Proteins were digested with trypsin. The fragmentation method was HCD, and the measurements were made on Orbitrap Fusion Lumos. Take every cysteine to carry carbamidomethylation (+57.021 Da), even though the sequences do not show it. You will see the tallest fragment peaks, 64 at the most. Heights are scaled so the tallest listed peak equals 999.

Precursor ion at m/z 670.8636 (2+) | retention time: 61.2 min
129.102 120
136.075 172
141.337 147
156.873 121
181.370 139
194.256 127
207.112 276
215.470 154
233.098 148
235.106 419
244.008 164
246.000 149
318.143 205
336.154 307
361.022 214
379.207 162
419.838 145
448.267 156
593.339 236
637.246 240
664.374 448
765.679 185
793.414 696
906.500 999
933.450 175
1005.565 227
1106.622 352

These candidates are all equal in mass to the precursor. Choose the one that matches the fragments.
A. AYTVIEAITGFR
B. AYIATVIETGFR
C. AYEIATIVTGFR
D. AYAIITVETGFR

Answer: A (AYTVIEAITGFR). In terms of matched b and y ions, the counts are 9 for A, 3 for B, 3 for C and 3 for D.

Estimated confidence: 99%
Explained peaks: 136.075: Y immonium; 207.112: a2; 235.106: b2; 318.143: b3-H2O; 336.154: b3; 379.207: y3; 593.339: y5; 664.374: y6; 793.414: y7; 906.500: y8; 1005.565: y9; 1106.622: y10